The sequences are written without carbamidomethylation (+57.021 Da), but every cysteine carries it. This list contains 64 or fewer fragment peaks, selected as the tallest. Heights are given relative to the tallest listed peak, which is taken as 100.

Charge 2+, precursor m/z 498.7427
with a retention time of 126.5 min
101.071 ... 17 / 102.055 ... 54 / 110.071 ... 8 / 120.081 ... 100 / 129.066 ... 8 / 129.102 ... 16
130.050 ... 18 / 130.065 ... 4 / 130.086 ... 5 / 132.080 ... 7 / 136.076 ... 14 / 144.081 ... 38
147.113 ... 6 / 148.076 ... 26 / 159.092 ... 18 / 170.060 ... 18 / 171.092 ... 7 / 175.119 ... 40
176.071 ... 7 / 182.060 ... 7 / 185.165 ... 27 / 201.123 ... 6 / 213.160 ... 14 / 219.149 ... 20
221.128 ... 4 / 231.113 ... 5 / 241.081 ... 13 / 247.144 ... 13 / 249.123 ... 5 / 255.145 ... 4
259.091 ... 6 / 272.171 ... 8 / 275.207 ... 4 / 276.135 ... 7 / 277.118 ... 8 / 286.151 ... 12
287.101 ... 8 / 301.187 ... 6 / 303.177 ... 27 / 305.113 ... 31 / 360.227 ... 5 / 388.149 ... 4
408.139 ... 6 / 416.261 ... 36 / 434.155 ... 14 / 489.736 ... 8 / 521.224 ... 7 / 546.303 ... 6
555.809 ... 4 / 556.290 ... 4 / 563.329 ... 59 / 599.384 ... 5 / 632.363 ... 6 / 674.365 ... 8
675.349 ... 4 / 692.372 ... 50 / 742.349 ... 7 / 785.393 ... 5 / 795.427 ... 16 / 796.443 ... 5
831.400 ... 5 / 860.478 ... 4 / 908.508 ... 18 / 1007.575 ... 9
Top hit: [Formyl]-FEEFLQR (0.70)
Measured neutral mass: 995.471 Da
Annotated peaks: 120.081 -> immonium F; 563.329 -> y4; 102.055 -> immonium E; 692.372 -> y5; 175.119 -> y1; 416.261 -> y3; 305.113 -> b2; 303.177 -> y2; 148.076 -> a1; 101.071 -> immonium Q; 434.155 -> b3; 241.081 -> internal EE-H2O; 286.151 -> y2-NH3; 489.736 -> precursor-H2O 2+; 674.365 -> y5-H2O; 277.118 -> a2; 287.101 -> b2-H2O; 176.071 -> b1; 259.091 -> internal EE; 546.303 -> y4-NH3; 675.349 -> y5-NH3

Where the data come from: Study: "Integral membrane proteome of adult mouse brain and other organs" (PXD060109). Material from Mus musculus was analysed. Membrane preparations extracted with 100 mM Na2CO3 pH 11, pellets solubilized in ComplexioLyte91, short SDS-PAGE, in-gel tryptic digestion; nanoLC C18 reversed-phase, LTQ Orbitrap XL (also Q Exactive HF-X), label-free quantification. Cleavage enzyme: trypsin.